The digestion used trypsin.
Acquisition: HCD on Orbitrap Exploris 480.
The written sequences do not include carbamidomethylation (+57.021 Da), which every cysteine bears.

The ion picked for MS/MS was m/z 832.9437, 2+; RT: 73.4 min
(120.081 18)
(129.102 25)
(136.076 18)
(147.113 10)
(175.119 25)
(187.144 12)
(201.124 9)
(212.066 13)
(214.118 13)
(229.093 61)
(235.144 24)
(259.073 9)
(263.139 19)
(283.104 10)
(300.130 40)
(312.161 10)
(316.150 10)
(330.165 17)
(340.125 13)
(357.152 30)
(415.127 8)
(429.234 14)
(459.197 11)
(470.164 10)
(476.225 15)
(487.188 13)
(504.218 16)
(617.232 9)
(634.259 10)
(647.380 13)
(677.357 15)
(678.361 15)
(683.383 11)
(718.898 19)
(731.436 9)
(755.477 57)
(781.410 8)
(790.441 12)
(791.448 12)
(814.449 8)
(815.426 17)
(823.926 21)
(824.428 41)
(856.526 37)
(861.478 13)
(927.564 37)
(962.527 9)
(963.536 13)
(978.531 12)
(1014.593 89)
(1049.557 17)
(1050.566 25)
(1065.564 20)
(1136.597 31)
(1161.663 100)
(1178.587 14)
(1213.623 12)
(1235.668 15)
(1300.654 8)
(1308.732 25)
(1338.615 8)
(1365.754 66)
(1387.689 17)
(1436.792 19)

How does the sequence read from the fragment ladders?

The precursor's neutral mass is 1663.873 Da, given m/z 832.9437 and charge 2+.

From the C-terminus, the y series, with water plus one proton (19.018) as its origin:
y1 175.119: +156.101 = R
y? 755.477: +580.358 = a gap, not read here
y? 856.526: +101.049 = T
y? 927.564: +71.038 = A
y? 1014.593: +87.029 = S
y? 1161.663: +147.070 = F
y? 1308.732: +147.069 = F
y? 1365.754: +57.022 = G
y? 1436.792: +71.038 = A
From the end of the y ladder to the whole peptide (MH+): 228.09 = perhaps M + P, or N + N (order unknown)

Stepping through the b ions from the N-terminus, beginning from a proton (1.007):
b2 229.093: +228.086 = perhaps M + P, or N + N (order unknown)
b3 300.130: +71.037 = A
b4 357.152: +57.022 = G
b5 504.218: +147.066 = F

Putting the steps together: <gap 228.086>AGFFSAT<gap 580.358>R. This is not a full sequence.

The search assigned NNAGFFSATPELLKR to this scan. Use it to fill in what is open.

NN weighs 228.086, for the gap of 228.086.
PELLK weighs 580.358, for the gap of 580.358.
Peptide mass: 1663.868 Da (calculated).

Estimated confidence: 0.99
Fragment matches:
mz,ion
175.119,y1
755.477,y6
856.526,y7
927.564,y8
1014.593,y9
1161.663,y10
1308.732,y11
1365.754,y12
683.383,y12^2
1436.792,y13
718.898,y13^2
229.093,b2
300.130,b3
357.152,b4
504.218,b5
212.066,b2-NH3
283.104,b3-NH3
340.125,b4-NH3
634.259,b6-NH3
476.225,a5
824.428,parent-NH3^2
120.081,immonium F
Looks chimeric with: LSEVVASTMVGGATLTK (2+), giving y1 147.113, b2 201.124, b3 330.165, b4 429.234, y10 978.531, y11 1065.564, y12 1136.597, y13 1235.668